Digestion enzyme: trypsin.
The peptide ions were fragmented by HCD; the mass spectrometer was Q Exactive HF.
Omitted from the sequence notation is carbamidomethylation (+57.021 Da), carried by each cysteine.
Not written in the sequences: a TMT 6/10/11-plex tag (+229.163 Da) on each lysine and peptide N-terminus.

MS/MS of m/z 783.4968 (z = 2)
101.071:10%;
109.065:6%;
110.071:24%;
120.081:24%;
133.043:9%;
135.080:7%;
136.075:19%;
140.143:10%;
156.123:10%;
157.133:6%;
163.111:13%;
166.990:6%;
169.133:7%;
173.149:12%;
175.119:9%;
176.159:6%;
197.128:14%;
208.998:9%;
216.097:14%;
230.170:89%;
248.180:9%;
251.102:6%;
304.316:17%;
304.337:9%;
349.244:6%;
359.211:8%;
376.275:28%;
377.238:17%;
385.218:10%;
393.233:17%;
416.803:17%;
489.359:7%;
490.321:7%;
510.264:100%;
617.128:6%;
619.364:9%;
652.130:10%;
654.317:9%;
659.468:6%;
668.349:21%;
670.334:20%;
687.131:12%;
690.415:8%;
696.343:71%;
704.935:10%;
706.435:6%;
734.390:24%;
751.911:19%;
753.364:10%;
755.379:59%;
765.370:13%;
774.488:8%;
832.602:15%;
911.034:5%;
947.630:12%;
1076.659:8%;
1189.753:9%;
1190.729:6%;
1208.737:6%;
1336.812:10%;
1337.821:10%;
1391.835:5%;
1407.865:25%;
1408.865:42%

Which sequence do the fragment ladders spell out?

Precursor m/z 783.4968 at 2+ works out to 1564.979 Da neutral mass.

y series, read from the C-terminus, beginning at water plus a proton (19.018):
y1 376.275: +357.257 = K(+229.16)
y3 832.602: +456.327 = a gap that fits K(+229.16) + V (order open)
y4 947.630: +115.028 = D
y6 1189.753: +242.123 = a gap that fits E + L/I (order open)
Remainder from the last y ion to MH+: 376.23 = F with the terminal +229.16

b fragments, read from the N-terminus, starting with one proton (1.007):
b1 377.238: +376.231 = F with the terminal +229.16
b2 490.321: +113.083 = L/I
b3 619.364: +129.043 = E
b4 734.390: +115.026 = D
MH+ minus water minus the last b ion: 813.59 = a gap of unknown composition

What the steps support is FLED<456.327>K; they leave the rest open. Leu and Ile weigh the same, so both are written L.

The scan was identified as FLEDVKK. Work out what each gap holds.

- VK[+229.1629]: calculated 456.326, observed 456.327
Whole peptide: calculated 1564.980 Da, measured 1564.979.

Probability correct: 95%
Interpreted peaks: 120.081 (imm(F)), 230.170 (whole tag), 349.244 (a1), 376.275 (y1), 377.238 (b1), 490.321 (b2), 619.364 (b3), 734.390 (b4), 774.488 (parent-H2O++), 832.602 (y3), 947.630 (y4), 1189.753 (y6)